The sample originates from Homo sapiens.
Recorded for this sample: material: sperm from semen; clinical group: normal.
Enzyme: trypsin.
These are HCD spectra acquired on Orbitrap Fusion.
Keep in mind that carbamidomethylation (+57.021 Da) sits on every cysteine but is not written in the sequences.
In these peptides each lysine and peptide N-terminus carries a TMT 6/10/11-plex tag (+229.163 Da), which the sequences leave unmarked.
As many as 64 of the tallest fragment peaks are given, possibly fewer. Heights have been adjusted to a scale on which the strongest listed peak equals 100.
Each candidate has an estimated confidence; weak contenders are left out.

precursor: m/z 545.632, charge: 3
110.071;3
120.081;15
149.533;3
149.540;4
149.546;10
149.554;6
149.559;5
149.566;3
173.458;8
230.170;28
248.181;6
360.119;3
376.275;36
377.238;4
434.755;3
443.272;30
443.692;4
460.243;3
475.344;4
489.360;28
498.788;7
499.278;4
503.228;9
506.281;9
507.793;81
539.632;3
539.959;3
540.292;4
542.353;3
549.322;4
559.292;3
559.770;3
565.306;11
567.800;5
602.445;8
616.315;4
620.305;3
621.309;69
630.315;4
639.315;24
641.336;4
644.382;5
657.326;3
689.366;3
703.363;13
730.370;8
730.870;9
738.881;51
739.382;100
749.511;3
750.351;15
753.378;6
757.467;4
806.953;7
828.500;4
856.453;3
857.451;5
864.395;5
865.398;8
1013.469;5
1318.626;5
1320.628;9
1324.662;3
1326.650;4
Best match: not identified
Precursor neutral mass: 1633.874 Da